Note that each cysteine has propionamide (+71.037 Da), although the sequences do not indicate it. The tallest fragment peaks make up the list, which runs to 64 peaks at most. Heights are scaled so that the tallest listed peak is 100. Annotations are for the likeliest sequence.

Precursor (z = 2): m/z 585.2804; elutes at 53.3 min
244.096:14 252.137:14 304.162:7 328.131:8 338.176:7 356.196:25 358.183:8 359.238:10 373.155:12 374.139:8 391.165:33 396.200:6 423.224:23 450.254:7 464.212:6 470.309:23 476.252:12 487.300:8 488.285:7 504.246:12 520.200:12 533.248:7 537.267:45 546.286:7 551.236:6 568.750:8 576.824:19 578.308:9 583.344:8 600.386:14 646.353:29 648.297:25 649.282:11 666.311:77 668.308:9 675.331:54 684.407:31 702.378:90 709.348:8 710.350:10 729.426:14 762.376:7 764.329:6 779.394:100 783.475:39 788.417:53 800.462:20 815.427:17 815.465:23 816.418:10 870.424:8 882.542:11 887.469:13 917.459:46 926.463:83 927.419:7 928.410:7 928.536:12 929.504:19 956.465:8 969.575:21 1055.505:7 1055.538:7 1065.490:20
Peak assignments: 423.224 y3, 537.267 y4, 666.311 y5, 779.394 y6, 926.463 y7, 1055.505 y8, 244.096 b2, 391.165 b3, 504.246 b4, 648.297 y5-H2O, 649.282 y5-NH3, 373.155 b3-H2O, 374.139 b3-NH3, 476.252 a4
Putative peptide: NEFLENFEK
Est. probability: 0.99
Runners-up: nothing close
Chemical formula: C53H76N12O18
Calculated mass: 1168.5401 Da
Bonds covered: 6 of 8
Protein: Protein NipSnap homolog 3A (NIPSNAP3A, Q9UFN0)
Taxon: Homo sapiens
Observed mass: 1168.546 Da
Order not shown by the fragments: F7-K9

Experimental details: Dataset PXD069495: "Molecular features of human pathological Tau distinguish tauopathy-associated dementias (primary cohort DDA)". The origin of the sample is Homo sapiens. Recorded for this sample: material: cerebral cortex; clinical group: chronic traumatic encephalopathy; extract: sarkosyl-insoluble fraction. Proteolytic enzyme: trypsin. Which instrument? timsTOF Pro.